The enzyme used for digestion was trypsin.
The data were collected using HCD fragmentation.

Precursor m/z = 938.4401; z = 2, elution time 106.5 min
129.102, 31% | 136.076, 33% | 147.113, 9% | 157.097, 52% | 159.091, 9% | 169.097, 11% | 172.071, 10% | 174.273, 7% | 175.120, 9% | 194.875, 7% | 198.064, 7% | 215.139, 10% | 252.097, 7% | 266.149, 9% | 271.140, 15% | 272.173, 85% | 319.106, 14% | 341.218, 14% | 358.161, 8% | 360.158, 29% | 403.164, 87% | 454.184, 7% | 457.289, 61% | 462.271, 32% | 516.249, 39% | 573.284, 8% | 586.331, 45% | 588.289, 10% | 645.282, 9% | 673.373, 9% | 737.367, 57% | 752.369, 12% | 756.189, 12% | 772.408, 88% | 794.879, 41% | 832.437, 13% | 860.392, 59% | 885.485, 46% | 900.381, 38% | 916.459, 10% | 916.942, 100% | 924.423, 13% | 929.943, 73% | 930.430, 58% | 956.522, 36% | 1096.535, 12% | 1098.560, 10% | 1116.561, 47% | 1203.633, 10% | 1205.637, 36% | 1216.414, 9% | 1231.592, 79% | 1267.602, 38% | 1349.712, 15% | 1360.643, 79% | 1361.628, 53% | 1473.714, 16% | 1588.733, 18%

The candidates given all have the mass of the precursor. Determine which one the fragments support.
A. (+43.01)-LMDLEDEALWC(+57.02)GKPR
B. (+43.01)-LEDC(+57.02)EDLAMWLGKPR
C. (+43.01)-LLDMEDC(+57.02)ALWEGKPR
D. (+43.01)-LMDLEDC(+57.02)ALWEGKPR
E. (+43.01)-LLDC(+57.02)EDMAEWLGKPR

(D)
Matched b and y ions stand at 15 for A, 5 for B, 14 for C, 19 for D and 7 for E.

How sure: 99%
Assignments: 772.408 y6+, 403.164 b3+, 272.173 y2+, 1360.643 y11+, 1231.592 y10+, 929.943 parent-NH3++, 457.289 y4+, 860.392 y14++, 737.367 y12++, 157.097 b1+, 1116.561 y9+, 885.485 y7+, 586.331 y5+, 794.879 y13++, 516.249 b4+, 956.522 y8+, 129.102 a1+, 360.158 MDL internal, 1588.733 y13+, 1473.714 y12+, 1098.560 y9-H2O+, 175.120 y1+, 645.282 b5+, 159.091 immonium W, 358.161 DLE internal